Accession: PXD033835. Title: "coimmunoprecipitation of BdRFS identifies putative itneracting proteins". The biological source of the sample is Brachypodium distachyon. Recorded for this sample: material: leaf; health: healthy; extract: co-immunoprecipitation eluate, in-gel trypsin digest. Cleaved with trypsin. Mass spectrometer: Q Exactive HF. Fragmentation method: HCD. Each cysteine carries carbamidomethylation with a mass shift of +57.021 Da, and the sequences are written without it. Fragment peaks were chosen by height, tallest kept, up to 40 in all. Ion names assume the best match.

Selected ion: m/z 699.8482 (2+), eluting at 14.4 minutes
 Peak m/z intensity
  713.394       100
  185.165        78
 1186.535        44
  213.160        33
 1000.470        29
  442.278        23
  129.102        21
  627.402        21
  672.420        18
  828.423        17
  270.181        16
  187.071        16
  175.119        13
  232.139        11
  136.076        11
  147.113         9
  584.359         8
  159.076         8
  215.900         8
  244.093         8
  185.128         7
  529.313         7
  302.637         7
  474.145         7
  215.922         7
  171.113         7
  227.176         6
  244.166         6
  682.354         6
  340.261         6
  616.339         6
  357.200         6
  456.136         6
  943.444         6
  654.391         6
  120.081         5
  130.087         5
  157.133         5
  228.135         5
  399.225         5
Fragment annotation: 175.119 is y1 +R, 232.139 is y2 +G, 442.278 is y4 +PI, 529.313 is y5 +S, 616.339 is y6 +S, 713.394 is y7 +P, 357.200 is y7++, 828.423 is y8 +D, 943.444 is y9 +D, 1000.470 is y10 +G, 1186.535 is y12 +GE, 213.160 is b2 +VL, 270.181 is b3 +G, 399.225 is b4 +E, 185.165 is a2, 159.076 is int. GE-CO, 171.113 is int. LG, 187.071 is int. GE, 244.093 is int. GEG
Best candidate: VLGEGDDPSSPIGR
Chance of being right: 99%
Molecular formula: C58H95N17O23
Monoisotopic mass: 1397.6787 Da
Explained intensity: 71%
Bonds covered: 11 of 13
Organism: Brachypodium distachyon